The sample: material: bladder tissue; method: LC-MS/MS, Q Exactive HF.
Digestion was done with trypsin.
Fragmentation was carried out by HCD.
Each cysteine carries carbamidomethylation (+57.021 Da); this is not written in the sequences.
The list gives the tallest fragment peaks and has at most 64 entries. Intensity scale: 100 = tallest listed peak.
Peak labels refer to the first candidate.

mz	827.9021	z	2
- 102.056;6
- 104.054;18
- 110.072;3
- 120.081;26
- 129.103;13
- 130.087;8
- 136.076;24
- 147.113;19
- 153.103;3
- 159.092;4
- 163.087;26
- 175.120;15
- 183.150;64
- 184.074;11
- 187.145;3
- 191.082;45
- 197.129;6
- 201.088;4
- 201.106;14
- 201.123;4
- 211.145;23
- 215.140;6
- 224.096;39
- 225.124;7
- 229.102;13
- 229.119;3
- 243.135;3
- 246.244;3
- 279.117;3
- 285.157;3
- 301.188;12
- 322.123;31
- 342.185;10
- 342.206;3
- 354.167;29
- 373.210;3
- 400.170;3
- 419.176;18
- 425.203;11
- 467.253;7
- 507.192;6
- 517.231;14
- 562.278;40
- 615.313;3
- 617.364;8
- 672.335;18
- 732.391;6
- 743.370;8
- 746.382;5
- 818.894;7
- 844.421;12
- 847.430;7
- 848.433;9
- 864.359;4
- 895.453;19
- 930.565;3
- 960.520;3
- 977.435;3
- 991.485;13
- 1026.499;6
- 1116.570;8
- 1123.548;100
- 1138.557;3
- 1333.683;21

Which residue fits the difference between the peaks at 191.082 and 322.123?
The gap amounts to 131.041; the matching residue is methionine (M) at residue mass 131.040.

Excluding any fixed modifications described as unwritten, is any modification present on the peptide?
Yes, modified as follows: carbamylation on the N-terminus.

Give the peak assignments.
147.113 y1 +K | 617.364 y6 | 732.391 y7 +D | 895.453 y8 +Y | 1026.499 y9 +M | 1123.548 y10 +P | 562.278 y10++ | 1333.683 y12 +PI | 191.082 b1 +(carb)-F | 322.123 b2 +M | 419.176 b3 +P | 129.103 y1-H2O | 130.087 y1-NH3 | 163.087 a1 | 818.894 p-H2O++ | 183.150 internal PI-CO | 201.106 internal MP-CO | 211.145 internal PI | 229.102 internal MP | 342.185 internal MPI | 507.192 internal PMYD | 104.054 M immonium | 120.081 F immonium | 136.076 Y immonium

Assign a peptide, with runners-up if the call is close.
(carb)-FMPIPMYDASQALK
Est. probability: 99%

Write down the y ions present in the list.
y1, y6, y7, y8, y9, y10 and y12.